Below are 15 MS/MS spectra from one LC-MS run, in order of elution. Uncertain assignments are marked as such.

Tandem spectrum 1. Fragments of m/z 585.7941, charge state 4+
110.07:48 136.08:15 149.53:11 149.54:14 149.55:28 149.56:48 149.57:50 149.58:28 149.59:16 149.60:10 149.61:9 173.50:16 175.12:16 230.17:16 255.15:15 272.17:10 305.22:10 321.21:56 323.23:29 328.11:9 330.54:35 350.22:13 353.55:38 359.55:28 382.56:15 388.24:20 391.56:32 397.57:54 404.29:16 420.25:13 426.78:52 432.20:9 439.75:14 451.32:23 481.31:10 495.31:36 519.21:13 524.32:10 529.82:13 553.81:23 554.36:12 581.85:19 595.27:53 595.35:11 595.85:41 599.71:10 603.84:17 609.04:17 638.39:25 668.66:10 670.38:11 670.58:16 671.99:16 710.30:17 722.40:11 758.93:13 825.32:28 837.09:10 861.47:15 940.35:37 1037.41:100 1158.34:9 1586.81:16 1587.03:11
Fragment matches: 175.12 -> y1, 272.17 -> y2, 432.20 -> y3, 595.27 -> y4, 710.30 -> y5, 825.32 -> y6, 940.35 -> y7, 1037.41 -> y8, 519.21 -> y8++, 426.78 -> b2++, 495.31 -> b3++, 330.54 -> b3+++, 359.55 -> b4+++, 595.85 -> b5++, 397.57 -> b5+++, 255.15 -> y2-NH3, 529.82 -> b4-H2O++, 328.11 -> int. PDD, 110.07 -> imm(H), 136.08 -> imm(Y), 305.22 -> whole tag
Top candidate: [+304.2071]-K[+304.2071]DHSNLPDDDYC[+57.0215]PR
Probability: 99%

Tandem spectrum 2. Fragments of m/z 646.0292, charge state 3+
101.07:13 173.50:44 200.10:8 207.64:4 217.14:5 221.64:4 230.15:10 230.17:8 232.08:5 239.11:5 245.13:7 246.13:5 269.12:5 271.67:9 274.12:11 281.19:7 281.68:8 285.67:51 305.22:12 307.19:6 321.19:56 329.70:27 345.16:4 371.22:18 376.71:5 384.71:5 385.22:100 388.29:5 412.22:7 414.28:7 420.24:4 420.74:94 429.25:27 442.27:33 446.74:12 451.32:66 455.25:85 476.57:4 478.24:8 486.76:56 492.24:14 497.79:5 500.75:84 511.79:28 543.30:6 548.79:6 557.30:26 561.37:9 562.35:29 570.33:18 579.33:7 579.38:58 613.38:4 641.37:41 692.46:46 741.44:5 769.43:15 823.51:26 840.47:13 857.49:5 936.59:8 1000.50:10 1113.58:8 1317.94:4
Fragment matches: 451.32 -> y1, 579.38 -> y2, 692.46 -> y3, 823.51 -> y4, 936.59 -> y5, 442.27 -> b1, 221.64 -> b1++, 570.33 -> b2, 285.67 -> b2++, 641.37 -> b3, 321.19 -> b3++, 769.43 -> b4, 385.22 -> b4++, 840.47 -> b5, 420.74 -> b5++, 1000.50 -> b6, 500.75 -> b6++, 1113.58 -> b7, 557.30 -> b7++, 561.37 -> y2-H2O, 562.35 -> y2-NH3, 281.68 -> y2-NH3++, 376.71 -> b4-NH3++, 412.22 -> b5-NH3++, 492.24 -> b6-NH3++, 548.79 -> b7-NH3++, 414.28 -> a1, 613.38 -> a3, 741.44 -> a4, 200.10 -> int. QA, 217.14 -> int. LM-CO, 232.08 -> int. AC[+57.0215], 245.13 -> int. LM, 246.13 -> int. C[+57.0215]L-CO, 274.12 -> int. C[+57.0215]L, 345.16 -> int. AC[+57.0215]L, 101.07 -> imm(Q), 305.22 -> whole tag
Top candidate: [+304.2071]-HQAQAC[+57.0215]LMLQK[+304.2071]
Probability: 99%

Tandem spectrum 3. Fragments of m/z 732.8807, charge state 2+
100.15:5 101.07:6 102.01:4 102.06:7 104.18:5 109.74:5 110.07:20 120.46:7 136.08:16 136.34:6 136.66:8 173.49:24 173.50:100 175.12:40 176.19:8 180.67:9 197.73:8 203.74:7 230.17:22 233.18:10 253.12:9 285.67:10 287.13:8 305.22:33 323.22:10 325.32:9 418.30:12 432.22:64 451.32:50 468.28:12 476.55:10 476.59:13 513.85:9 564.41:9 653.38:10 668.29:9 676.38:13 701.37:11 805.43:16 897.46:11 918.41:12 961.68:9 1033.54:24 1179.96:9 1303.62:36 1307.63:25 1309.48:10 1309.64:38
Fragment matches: 175.12 -> y1, 432.22 -> y3, 918.41 -> y7, 418.30 -> b1, 676.38 -> b3, 805.43 -> b4, 1033.54 -> b6, 287.13 -> y2-NH3, 101.07 -> imm(Q), 102.06 -> imm(E), 305.22 -> whole tag
Top candidate: [+304.2071]-LEEELDQER
Probability: 99%

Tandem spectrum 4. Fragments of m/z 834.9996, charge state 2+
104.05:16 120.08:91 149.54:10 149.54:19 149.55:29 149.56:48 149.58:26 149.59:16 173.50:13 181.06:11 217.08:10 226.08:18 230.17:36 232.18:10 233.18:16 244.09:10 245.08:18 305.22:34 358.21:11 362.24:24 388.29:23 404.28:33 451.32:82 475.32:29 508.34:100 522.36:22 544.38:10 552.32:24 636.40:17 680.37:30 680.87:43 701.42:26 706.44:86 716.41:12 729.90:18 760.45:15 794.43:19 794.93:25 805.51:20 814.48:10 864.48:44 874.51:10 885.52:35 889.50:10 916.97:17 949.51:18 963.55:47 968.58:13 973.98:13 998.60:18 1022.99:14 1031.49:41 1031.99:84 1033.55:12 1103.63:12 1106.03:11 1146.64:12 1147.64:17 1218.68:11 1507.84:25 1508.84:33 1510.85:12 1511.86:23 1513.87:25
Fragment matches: 451.32 -> y1, 522.36 -> y2, 706.44 -> y4, 805.51 -> y5, 968.58 -> y6, 362.24 -> b1, 701.42 -> b4, 864.48 -> b5, 963.55 -> b6, 1147.64 -> b8, 1218.68 -> b9, 544.38 -> a3, 305.22 -> whole tag
Top candidate: [+304.2071]-GPLEYVPSAK[+304.2071]
Probability: 90%
Likely interfering peptide: [+304.2071]-GLGLDESGLAK[+304.2071], 2+, precursor 834.50. Ions: 475.32 -> b2, 760.45 -> b5, 889.50 -> b6, 1033.55 -> b8, 1146.64 -> b9

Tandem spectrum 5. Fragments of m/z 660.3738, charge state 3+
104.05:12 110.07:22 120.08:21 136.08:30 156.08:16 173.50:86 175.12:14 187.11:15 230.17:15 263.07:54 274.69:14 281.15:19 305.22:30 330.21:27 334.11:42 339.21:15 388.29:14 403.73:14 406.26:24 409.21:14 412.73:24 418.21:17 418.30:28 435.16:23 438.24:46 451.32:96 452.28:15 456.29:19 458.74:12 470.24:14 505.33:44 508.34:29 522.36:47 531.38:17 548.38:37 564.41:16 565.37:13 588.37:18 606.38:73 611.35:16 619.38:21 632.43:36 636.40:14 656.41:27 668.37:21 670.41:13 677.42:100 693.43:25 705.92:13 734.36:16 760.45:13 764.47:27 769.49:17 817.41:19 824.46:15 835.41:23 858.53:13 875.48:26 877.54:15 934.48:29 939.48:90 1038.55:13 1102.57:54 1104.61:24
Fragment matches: 175.12 -> y1, 611.35 -> y5, 668.37 -> y6, 934.48 -> y8, 1102.57 -> y10, 452.28 -> b1, 565.37 -> b2, 693.43 -> b3, 764.47 -> b4, 877.54 -> b5, 458.74 -> y8-H2O++, 110.07 -> imm(H), 120.08 -> imm(F), 305.22 -> whole tag
Top candidate: [+304.2071]-FLQALPAEHGPEPLR
Probability: 99%

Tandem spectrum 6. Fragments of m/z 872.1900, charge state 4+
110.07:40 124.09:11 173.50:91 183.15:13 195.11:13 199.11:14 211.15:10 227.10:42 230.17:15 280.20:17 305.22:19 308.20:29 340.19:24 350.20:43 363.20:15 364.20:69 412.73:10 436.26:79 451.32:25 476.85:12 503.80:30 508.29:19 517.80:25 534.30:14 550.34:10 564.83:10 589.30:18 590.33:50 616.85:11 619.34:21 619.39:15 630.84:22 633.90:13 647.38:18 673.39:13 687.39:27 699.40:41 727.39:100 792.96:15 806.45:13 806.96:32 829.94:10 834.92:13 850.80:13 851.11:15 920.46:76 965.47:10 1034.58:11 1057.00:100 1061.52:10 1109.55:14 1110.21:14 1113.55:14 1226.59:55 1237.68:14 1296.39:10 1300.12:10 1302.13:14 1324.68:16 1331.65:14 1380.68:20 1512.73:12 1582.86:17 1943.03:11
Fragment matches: 363.20 -> y3, 589.30 -> y5, 1237.68 -> y8, 619.34 -> y8++, 1512.73 -> y10, 834.92 -> y12++, 1057.00 -> y16++, 1113.55 -> y17++, 1226.59 -> y19++, 1331.65 -> y21++, 920.46 -> y22+++, 436.26 -> b1, 590.33 -> b3, 727.39 -> b4, 364.20 -> b4++, 412.73 -> b5++, 1034.58 -> b7, 517.80 -> b7++, 630.84 -> b9++, 687.39 -> b10++, 699.40 -> a4, 183.15 -> int. PL-CO, 195.11 -> int. PP, 199.11 -> int. PE-CO, 211.15 -> int. PL, 227.10 -> int. PE, 308.20 -> int. PPL, 340.19 -> int. LPE, 534.30 -> int. PPLPE, 647.38 -> int. PPLPEI, 110.07 -> imm(H), 305.22 -> whole tag
Top candidate: [+304.2071]-MPGHPPLPEIPSEMGVC[+57.0215]DSEK[+304.2071]PESTR
Probability: 90%

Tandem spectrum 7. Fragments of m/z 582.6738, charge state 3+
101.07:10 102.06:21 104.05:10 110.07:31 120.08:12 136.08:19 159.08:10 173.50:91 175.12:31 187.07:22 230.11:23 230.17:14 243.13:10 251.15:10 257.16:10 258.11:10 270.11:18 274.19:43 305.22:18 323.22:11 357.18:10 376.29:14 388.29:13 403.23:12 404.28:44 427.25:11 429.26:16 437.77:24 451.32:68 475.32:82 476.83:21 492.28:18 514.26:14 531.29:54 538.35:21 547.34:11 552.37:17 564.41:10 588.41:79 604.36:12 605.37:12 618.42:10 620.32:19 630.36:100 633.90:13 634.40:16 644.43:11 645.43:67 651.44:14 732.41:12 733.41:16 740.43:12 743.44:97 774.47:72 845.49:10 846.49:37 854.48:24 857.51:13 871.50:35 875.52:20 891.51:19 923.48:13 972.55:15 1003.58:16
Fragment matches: 175.12 -> y1, 274.19 -> y2, 403.23 -> y3, 531.29 -> y4, 630.36 -> y5, 743.44 -> y6, 871.50 -> y7, 972.55 -> y8, 404.28 -> b1, 475.32 -> b2, 588.41 -> b3, 645.43 -> b4, 774.47 -> b5, 875.52 -> b6, 1003.58 -> b7, 257.16 -> y2-NH3, 514.26 -> y4-NH3, 854.48 -> y7-NH3, 427.25 -> y7-H2O++, 857.51 -> b6-H2O, 376.29 -> a1, 159.08 -> int. GE-CO, 187.07 -> int. GE, 230.11 -> int. TQ, 258.11 -> int. QE, 357.18 -> int. VQE, 101.07 -> imm(Q), 102.06 -> imm(E), 305.22 -> whole tag
Top candidate: [+304.2071]-VALGETQLVQEVR
Probability: 99%
Likely interfering peptide: [+304.2071]-EGEIIHLISK[+304.2071], 3+, precursor 583.03. Ions: 451.32 -> y1, 538.35 -> y2, 620.32 -> b3, 651.44 -> y3, 733.41 -> b4, 846.49 -> b5

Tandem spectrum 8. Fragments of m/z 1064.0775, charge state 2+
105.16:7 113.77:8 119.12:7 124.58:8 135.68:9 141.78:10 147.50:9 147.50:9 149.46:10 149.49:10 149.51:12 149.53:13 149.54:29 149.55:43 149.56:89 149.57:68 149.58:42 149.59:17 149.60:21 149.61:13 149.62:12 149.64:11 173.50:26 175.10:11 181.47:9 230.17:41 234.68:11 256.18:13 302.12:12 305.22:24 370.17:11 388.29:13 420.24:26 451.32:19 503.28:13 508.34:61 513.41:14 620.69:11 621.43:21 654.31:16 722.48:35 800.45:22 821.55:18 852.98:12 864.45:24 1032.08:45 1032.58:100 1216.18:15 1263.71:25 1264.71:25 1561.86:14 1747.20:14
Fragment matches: 451.32 -> y1, 508.34 -> y2, 621.43 -> y3, 722.48 -> y4, 821.55 -> y5, 1263.71 -> y9, 420.24 -> b1, 654.31 -> b3, 864.45 -> b5, 503.28 -> b2-CH4SO, 800.45 -> b5-CH4SO, 1032.08 -> prec-CH4SO++, 305.22 -> whole tag, 1032.58 -> prec-CH4SO++ 13C, 1264.71 -> y9 13C
Top candidate: [+304.2071]-DM[+15.9949]SPLPESEVTLGK[+304.2071]
Probability: 99%

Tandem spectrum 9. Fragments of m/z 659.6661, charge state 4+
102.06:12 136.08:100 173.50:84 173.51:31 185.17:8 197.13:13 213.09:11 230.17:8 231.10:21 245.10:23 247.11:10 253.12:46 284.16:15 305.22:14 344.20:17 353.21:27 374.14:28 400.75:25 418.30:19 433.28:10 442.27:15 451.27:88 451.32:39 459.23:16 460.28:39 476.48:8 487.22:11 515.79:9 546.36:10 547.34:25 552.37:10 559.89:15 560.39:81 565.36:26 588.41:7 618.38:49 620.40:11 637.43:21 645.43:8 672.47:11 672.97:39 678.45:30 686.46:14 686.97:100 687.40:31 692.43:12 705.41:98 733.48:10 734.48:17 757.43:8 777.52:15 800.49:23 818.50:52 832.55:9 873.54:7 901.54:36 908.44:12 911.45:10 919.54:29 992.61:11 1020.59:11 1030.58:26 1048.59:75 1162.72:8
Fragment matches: 451.32 -> y1, 565.36 -> y2, 678.45 -> y3, 777.52 -> y4, 588.41 -> b3, 560.39 -> b5++, 637.43 -> b7++, 686.97 -> b8++, 873.54 -> b11++, 374.14 -> int. PM[+15.9949]E, 487.22 -> int. PM[+15.9949]EI, 102.06 -> imm(E), 305.22 -> whole tag
Top candidate: [+304.2071]-VAIVK[+304.2071]PGVPM[+15.9949]EIVLNK[+304.2071]
Probability: 99%

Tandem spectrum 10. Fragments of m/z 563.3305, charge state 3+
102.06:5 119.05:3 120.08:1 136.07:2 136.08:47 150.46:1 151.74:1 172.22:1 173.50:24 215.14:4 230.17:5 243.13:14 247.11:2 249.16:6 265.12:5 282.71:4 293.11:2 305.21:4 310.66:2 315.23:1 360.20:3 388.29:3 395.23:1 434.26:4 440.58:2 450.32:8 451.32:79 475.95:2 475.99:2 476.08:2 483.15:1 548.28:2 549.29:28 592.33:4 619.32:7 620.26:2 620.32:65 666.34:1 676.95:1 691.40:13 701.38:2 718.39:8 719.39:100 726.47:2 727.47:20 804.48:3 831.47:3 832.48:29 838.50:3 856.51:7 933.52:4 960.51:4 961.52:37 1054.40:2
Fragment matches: 451.32 -> y1, 282.71 -> y2++, 727.47 -> y3, 856.51 -> y4, 434.26 -> b1, 549.29 -> b2, 620.32 -> b3, 719.39 -> b4, 832.48 -> b5, 961.52 -> b6, 838.50 -> y4-H2O, 701.38 -> b4-H2O, 592.33 -> a3, 691.40 -> a4, 804.48 -> a5, 933.52 -> a6, 215.14 -> int. LE-CO, 243.13 -> int. LE, 265.12 -> int. EY-CO, 293.11 -> int. EY, 102.06 -> imm(E), 136.08 -> imm(Y), 305.21 -> whole tag
Top candidate: [+304.2071]-EDAVLEYLK[+304.2071]
Probability: 99%

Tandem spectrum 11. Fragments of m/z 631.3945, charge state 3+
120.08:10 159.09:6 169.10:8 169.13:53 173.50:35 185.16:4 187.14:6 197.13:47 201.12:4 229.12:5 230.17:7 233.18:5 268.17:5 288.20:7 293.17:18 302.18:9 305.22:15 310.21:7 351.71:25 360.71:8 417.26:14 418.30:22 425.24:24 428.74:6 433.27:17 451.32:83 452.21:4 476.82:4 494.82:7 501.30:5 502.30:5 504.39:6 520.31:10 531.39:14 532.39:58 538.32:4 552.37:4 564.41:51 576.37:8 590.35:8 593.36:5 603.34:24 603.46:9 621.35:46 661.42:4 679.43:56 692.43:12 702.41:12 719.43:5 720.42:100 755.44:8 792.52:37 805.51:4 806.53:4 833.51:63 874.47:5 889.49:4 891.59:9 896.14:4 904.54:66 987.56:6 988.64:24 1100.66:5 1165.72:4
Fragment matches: 451.32 -> y1, 564.41 -> y2, 679.43 -> y3, 792.52 -> y4, 891.59 -> y5, 988.64 -> y6, 494.82 -> y6++, 433.27 -> b1, 520.31 -> b2, 621.35 -> b3, 720.42 -> b4, 833.51 -> b5, 904.54 -> b6, 1100.66 -> b8, 661.42 -> y3-H2O, 502.30 -> b2-H2O, 603.34 -> b3-H2O, 702.41 -> b4-H2O, 593.36 -> a3, 692.43 -> a4, 805.51 -> a5, 169.10 -> int. AP, 169.13 -> int. PV-CO, 197.13 -> int. PV, 201.12 -> int. TV, 229.12 -> int. ID, 268.17 -> int. APV, 310.21 -> int. PVI, 425.24 -> int. PVID, 538.32 -> int. PVIDL, 305.22 -> whole tag
Top candidate: [+304.2071]-QSTVLAPVIDLK[+304.2071]
Probability: 99%

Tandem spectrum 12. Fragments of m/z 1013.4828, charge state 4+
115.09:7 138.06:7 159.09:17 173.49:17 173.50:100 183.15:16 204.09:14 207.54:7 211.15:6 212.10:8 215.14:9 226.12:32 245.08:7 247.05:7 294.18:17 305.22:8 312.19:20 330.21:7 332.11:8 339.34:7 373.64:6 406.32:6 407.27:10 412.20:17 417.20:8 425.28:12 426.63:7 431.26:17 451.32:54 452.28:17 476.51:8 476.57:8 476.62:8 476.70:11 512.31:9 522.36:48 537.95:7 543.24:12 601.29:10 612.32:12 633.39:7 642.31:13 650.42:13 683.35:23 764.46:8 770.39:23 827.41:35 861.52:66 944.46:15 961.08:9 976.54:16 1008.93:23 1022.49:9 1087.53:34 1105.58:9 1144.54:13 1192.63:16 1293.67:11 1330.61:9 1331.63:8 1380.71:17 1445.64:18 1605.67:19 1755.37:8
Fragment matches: 451.32 -> y1, 522.36 -> y2, 650.42 -> y3, 764.46 -> y4, 861.52 -> y5, 431.26 -> y5++, 976.54 -> y6, 1105.58 -> y7, 1192.63 -> y8, 1293.67 -> y9, 1380.71 -> y10, 452.28 -> b1, 612.32 -> b2, 683.35 -> b3, 770.39 -> b4, 827.41 -> b5, 1087.53 -> b7, 1144.54 -> b8, 1330.61 -> b10, 1445.64 -> b11, 1605.67 -> b12, 633.39 -> y3-NH3, 183.15 -> int. PI-CO, 211.15 -> int. PI, 212.10 -> int. PN, 215.14 -> int. IT, 226.12 -> int. PQ, 245.08 -> int. ED, 294.18 -> int. PIT-H2O, 312.19 -> int. PIT, 332.11 -> int. SED, 412.20 -> int. PQW, 417.20 -> int. WMV, 425.28 -> int. PITI, 512.31 -> int. PITIS, 543.24 -> int. PQWM, 642.31 -> int. PQWMV, 159.09 -> imm(W), 305.22 -> whole tag
Top candidate: [+304.2071]-FC[+57.0215]ASGPYGGEDC[+57.0215]PQWMVPITISTSEDPNQAK[+304.2071]
Probability: 99%

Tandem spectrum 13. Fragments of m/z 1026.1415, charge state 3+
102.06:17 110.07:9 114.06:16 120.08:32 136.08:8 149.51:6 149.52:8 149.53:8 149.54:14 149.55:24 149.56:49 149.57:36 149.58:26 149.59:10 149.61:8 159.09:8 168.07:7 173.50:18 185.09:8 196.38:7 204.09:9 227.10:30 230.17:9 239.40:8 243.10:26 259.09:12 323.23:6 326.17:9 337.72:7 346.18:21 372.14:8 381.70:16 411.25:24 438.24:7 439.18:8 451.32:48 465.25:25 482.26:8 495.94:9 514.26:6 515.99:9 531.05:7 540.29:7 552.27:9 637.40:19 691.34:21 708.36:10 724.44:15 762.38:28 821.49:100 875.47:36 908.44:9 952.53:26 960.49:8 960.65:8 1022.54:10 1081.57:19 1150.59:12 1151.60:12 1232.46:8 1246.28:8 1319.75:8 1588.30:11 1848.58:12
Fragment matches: 451.32 -> y1, 637.40 -> y2, 724.44 -> y3, 821.49 -> y4, 411.25 -> y4++, 952.53 -> y5, 1081.57 -> y6, 114.06 -> b1, 243.10 -> b2, 372.14 -> b3, 326.17 -> int. PDL, 482.26 -> int. PDLGV, 102.06 -> imm(E), 159.09 -> imm(W)
Top candidate: [+42.0106]-AEEP[+15.9949]EPDLGVAEGSEDQALEMPSWK[+304.2071]
Probability: 35%
Other possibilities: [+42.0106]-AEEPEP[+15.9949]DLGVAEGSEDQALEMPSWK[+304.2071], 35%; [+42.0106]-AEEPEPDLGVAEGSEDQALEM[+15.9949]PSWK[+304.2071], 15%
Positional isomers that this scan does not fully resolve.

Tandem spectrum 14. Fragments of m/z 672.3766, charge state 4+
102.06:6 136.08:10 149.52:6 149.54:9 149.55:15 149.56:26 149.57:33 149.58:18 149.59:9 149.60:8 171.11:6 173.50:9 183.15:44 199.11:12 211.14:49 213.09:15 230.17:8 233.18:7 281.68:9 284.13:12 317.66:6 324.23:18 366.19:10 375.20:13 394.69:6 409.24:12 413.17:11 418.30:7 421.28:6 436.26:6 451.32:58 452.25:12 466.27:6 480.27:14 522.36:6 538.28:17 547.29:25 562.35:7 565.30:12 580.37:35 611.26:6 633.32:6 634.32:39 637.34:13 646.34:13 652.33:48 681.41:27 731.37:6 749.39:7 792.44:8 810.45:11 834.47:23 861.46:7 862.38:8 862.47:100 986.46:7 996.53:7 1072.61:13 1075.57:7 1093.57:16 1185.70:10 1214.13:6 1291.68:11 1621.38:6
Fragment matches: 451.32 -> y1, 580.37 -> y2, 681.41 -> y3, 810.45 -> y4, 996.53 -> y6, 1093.57 -> y7, 547.29 -> y7++, 1291.68 -> y9, 646.34 -> y9++, 436.26 -> b1, 565.30 -> b2, 652.33 -> b3, 749.39 -> b4, 862.47 -> b5, 1072.61 -> b7, 1185.70 -> b8, 562.35 -> y2-H2O, 281.68 -> y2-H2O++, 792.44 -> y4-H2O, 1075.57 -> y7-H2O, 538.28 -> y7-H2O++, 637.34 -> y9-H2O++, 634.32 -> b3-H2O, 731.37 -> b4-H2O, 834.47 -> a5, 171.11 -> int. PT-CO, 183.15 -> int. PI-CO, 199.11 -> int. PT, 211.14 -> int. PI, 213.09 -> int. PD, 284.13 -> int. PDA, 324.23 -> int. IPI, 409.24 -> int. PLPT, 413.17 -> int. PDAE, 421.28 -> int. PIPI, 102.06 -> imm(E)
Top candidate: [+304.2071]-MESPIPILPLPTPDAETEK[+304.2071]
Probability: 99%

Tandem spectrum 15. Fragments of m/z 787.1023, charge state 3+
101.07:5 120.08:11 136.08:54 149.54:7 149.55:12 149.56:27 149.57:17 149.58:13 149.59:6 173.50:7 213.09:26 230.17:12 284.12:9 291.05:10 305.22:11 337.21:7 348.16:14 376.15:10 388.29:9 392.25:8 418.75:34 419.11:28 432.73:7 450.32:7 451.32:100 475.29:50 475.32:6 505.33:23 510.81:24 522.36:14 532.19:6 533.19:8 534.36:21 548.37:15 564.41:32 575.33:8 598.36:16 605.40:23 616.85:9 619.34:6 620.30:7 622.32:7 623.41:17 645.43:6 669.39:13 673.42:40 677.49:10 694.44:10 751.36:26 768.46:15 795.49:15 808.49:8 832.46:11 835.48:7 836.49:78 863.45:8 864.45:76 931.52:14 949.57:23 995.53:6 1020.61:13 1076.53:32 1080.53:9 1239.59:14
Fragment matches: 451.32 -> y1, 522.36 -> y2, 623.41 -> y3, 694.44 -> y4, 795.49 -> y5, 622.32 -> b3, 751.36 -> b4, 864.45 -> b5, 1076.53 -> b7, 1239.59 -> b8, 505.33 -> y2-NH3, 605.40 -> y3-H2O, 392.25 -> a1, 376.15 -> int. PDY, 136.08 -> imm(Y), 305.22 -> whole tag
Top candidate: [+304.2071]-DAMELPDYVLLTATAK[+304.2071]
Probability: 90%
Likely interfering peptide: [+304.2071]-SIPAYLAETLYYAM[+15.9949]K[+304.2071], 3+, precursor 786.77. Ions: 598.36 -> y2, 669.39 -> y3, 673.42 -> b4, 832.46 -> y4, 836.49 -> b5, 949.57 -> b6, 995.53 -> y5, 1020.61 -> b7

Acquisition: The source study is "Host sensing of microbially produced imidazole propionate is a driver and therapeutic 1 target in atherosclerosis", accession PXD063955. Species of origin: Mus musculus. Peptides were generated by digestion with trypsin. Fragmentation by HCD; spectra measured on Orbitrap Fusion.